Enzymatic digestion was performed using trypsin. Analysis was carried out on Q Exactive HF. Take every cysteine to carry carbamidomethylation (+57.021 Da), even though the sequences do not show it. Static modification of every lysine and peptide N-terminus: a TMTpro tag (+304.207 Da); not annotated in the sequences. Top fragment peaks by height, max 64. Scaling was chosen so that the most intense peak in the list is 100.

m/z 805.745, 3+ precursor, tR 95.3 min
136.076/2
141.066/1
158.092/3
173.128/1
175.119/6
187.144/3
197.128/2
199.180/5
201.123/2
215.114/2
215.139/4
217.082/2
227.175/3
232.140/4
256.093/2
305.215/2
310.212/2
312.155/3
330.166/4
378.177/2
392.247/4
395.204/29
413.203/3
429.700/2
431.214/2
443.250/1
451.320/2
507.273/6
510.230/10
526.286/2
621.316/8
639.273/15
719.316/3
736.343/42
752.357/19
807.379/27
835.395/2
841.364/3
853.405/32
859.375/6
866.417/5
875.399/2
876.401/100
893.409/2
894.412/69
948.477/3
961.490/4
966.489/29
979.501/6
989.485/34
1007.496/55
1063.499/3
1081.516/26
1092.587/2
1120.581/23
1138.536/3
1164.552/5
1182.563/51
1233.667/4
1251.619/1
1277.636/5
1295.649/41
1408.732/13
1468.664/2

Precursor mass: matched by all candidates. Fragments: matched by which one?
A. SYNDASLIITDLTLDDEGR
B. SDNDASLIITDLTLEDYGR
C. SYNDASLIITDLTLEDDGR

The peptide is SDNDASLIITDLTLEDYGR (B). b and y ions matched to peaks: 3 for A, 21 for B and 3 for C.

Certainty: almost certain
Peak assignments:
- Y immonium, 136.08
- y1-NH3, 158.09
- internal SL-CO, 173.13
- y1, 175.12
- internal IT-CO, 187.14
- internal IT-H2O, 197.13
- internal LI-CO, 199.18
- internal SL, 201.12
- y2-NH3, 215.11
- internal IT, 215.14
- internal TD, 217.08
- internal LI, 227.18
- y2, 232.14
- whole tag, 305.22
- internal ITD-H2O, 312.16
- internal ITD, 330.17
- y3-NH3, 378.18
- b1, 392.25
- y3, 395.20
- internal TDLT, 431.21
- internal IITD, 443.25
- b2, 507.27
- y4, 510.23
- b3, 621.32
- y5, 639.27
- b4-NH3, 719.32
- b4, 736.34
- y6, 752.36
- b5, 807.38
- y7-H2O, 835.40
- y7, 853.41
- a6, 866.42
- b6-H2O, 876.40
- b6, 894.41
- y8-H2O, 948.48
- y8, 966.49
- a7, 979.50
- b7-H2O, 989.49
- b7, 1007.50
- y9-H2O, 1063.50
- y9, 1081.52
- a8, 1092.59
- b8, 1120.58
- y10-H2O, 1164.55
- y10, 1182.56
- b9, 1233.67
- y11-H2O, 1277.64
- y11, 1295.65
- y12, 1408.73